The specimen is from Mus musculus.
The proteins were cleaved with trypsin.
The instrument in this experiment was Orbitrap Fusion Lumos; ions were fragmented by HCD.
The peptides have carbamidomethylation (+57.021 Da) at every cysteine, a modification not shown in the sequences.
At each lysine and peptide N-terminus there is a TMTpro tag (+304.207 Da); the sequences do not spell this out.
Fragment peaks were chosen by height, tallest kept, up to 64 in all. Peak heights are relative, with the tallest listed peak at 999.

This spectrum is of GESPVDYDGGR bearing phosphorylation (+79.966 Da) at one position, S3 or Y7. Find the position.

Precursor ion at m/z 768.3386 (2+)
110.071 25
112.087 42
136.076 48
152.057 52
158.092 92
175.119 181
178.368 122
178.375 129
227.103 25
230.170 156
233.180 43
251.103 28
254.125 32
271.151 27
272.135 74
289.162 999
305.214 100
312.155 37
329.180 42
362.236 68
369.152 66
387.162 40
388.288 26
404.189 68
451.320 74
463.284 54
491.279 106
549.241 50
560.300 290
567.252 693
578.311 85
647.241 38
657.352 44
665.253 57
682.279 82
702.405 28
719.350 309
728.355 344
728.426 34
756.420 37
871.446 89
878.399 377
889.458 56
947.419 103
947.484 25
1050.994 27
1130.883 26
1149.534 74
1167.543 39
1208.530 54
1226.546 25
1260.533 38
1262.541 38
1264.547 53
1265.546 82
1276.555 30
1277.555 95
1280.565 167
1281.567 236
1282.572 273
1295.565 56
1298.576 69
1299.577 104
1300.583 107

The peptide is GES(ph)PVDYDGGR, with the modification on S3. For y5 at 567.252, y6 at 682.279 and y8 at 878.399, S3 gives a match and placement on Y7 gives none.

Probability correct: 99%
Identified fragments: 289.162 -> y3 | 567.252 -> y5 | 878.399 -> y8 | 719.350 -> p-H3PO4(2+) | 560.300 -> b3-H3PO4 | 175.119 -> y1 | 491.279 -> b2 | 947.419 -> y9-H3PO4 | 305.214 -> whole tag | 158.092 -> y1-NH3 | 871.446 -> b6-H3PO4 | 682.279 -> y6 | 272.135 -> y3-NH3 | 1149.534 -> b8-H3PO4 | 362.236 -> b1 | 404.189 -> y4 | 665.253 -> y6-NH3 | 463.284 -> a2 | 549.241 -> y5-H2O | 136.076 -> Y immonium | 657.352 -> b4-H3PO4 | 112.087 -> R-NH3 immonium | 387.162 -> y4-NH3 | 312.155 -> internal PVD | 756.420 -> b5-H3PO4 | 271.151 -> y3-H2O